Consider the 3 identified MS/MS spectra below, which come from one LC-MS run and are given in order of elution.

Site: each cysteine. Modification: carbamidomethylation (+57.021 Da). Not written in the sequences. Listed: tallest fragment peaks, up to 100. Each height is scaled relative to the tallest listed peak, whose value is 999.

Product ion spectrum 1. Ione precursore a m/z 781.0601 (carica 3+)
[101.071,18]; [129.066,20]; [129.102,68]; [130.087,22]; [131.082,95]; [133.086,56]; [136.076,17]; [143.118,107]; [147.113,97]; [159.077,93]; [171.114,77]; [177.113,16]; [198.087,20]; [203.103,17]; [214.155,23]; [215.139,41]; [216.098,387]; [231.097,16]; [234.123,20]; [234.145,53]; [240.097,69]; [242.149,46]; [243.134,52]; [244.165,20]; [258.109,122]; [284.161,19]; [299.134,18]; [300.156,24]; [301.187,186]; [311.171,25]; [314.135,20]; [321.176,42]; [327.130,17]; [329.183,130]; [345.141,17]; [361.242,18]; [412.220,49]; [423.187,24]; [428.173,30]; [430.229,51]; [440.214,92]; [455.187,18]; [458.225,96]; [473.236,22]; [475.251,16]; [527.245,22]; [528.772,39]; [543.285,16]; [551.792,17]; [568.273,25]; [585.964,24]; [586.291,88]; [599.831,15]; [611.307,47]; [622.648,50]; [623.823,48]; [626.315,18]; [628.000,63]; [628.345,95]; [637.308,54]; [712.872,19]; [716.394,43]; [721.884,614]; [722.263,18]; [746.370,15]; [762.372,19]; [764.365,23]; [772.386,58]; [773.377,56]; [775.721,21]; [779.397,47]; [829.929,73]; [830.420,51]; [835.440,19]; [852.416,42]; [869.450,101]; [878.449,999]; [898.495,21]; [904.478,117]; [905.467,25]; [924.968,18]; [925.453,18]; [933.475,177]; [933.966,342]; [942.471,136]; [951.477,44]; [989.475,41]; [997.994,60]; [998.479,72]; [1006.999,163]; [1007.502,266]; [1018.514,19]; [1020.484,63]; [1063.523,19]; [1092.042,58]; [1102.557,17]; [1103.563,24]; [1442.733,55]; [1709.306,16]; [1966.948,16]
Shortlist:
  SAGLEQPTDPVARDGPLSQTSSK [99%]
Assigned peaks:
- immonium Q, 101.07
- int AG, 129.07
- y1-H2O, 129.10
- y1-NH3, 130.09
- a2, 131.08
- int GL-CO, 143.12
- y1, 147.11
- b2, 159.08
- int GL, 171.11
- b3-H2O, 198.09
- y4-NH3++, 203.10
- int LE-CO, 215.14
- b3, 216.10
- y2, 234.15
- int EQ-H2O, 240.10
- int AGL, 242.15
- int LE, 243.13
- int EQ, 258.11
- int GLE, 300.16
- a4, 301.19
- b4-H2O, 311.17
- int PTD, 314.14
- y3, 321.18
- b4, 329.18
- a5, 430.23
- b5-H2O, 440.21
- b5, 458.23
- b6-H2O, 568.27
- b6, 586.29
- y12++, 623.82
- y6, 637.31
- y14-H2O++, 712.87
- y14++, 721.88
- y15++, 779.40
- y16++, 829.93
- y8-NH3, 830.42
- y17-H2O++, 869.45
- y17++, 878.45
- y9, 904.48
- y18-H2O++, 933.48
- y18-NH3++, 933.97
- y18++, 942.47
- b19-H2O++, 951.48
- y19-H2O++, 997.99
- y19-NH3++, 998.48
- y19++, 1007.00
- y19++ M+1, 1007.50
- y21++, 1092.04

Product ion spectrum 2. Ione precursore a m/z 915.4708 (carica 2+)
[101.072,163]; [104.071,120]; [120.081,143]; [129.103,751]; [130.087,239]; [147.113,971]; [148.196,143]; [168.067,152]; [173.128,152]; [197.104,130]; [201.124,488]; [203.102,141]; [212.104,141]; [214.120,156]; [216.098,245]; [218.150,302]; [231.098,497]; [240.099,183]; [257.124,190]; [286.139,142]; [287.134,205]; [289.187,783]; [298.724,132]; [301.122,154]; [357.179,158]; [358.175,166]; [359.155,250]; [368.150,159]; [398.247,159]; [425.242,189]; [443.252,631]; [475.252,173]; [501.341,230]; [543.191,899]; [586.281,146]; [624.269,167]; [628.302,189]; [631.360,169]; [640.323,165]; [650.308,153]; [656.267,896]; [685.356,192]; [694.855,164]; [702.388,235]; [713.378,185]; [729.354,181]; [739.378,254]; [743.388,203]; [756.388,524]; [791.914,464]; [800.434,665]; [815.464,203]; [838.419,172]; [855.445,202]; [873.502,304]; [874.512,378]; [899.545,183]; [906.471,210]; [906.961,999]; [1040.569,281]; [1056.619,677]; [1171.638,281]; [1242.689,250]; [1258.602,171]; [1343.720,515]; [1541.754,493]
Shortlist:
  TEQQTADQLLARADAAK [99%]
Assigned peaks:
- immonium Q, 101.07
- y1-H2O, 129.10
- y1-NH3, 130.09
- y1, 147.11
- y2-NH3, 201.12
- a2, 203.10
- y2, 218.15
- b2, 231.10
- int QQ, 257.12
- y3, 289.19
- int DQL, 357.18
- int QQT, 358.18
- b3, 359.16
- y5, 475.25
- y6, 631.36
- y7-NH3, 685.36
- y7, 702.39
- y15-NH3++, 791.91
- y15++, 800.43
- y8, 815.46
- parent-H2O++, 906.47
- parent-NH3++, 906.96
- y10, 1056.62
- y11, 1171.64
- y12, 1242.69
- y13, 1343.72
- b14, 1541.75

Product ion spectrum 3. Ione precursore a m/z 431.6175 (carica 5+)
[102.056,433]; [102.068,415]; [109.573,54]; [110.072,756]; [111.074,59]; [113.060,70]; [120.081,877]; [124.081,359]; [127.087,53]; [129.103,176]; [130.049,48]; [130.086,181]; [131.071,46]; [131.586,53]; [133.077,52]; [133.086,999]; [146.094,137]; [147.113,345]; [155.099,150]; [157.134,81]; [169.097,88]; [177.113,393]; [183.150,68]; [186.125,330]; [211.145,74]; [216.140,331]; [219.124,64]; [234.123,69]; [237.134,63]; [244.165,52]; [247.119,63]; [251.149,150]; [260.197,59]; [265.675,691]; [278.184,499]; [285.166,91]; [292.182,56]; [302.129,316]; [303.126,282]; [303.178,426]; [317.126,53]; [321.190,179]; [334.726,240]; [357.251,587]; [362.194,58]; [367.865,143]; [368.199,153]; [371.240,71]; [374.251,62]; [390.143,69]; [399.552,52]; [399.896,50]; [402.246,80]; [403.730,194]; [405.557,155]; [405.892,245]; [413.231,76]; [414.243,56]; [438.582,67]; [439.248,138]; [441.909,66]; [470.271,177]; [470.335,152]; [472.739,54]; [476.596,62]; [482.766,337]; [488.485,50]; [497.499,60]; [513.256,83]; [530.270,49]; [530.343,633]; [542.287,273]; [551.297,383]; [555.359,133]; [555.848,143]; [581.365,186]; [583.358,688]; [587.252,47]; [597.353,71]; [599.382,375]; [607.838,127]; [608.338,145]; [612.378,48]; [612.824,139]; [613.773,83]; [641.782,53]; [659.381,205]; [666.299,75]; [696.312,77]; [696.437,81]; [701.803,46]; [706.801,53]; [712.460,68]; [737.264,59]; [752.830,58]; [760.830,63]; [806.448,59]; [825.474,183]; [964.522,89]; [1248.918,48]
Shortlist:
  NVHM(+15.99)NDNVLHSAFEVGARK [99%]
Assigned peaks:
- immonium E, 102.06
- immonium H, 110.07
- immonium H M+1, 111.07
- immonium F, 120.08
- y1-H2O, 129.10
- y1-NH3, 130.09
- y1, 147.11
- a2, 186.13
- y4++, 216.14
- y5++, 265.68
- int GAR, 285.17
- y6-H2O++, 321.19
- y10+++, 367.87
- y10+++ M+1, 368.20
- y3, 374.25
- y7++, 403.73
- y11+++, 405.56
- y4-NH3, 414.24
- y12+++, 438.58
- y8++, 439.25
- y13+++, 476.60
- y9++, 482.77
- y5, 530.34
- y10-H2O++, 542.29
- y10++, 551.30
- y11++, 607.84
- y11++ M+1, 608.34
- y6, 659.38
- b12-NH3++, 666.30
- y7, 806.45
- y9, 964.52

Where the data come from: The sample is from Homo sapiens. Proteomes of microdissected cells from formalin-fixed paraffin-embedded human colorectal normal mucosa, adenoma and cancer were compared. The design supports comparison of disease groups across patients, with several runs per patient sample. The sample: material: colorectal tissue, microdissected cells (FFPE); clinical group: adenoma. The peptides result from digestion with trypsin. Fragmented using HCD.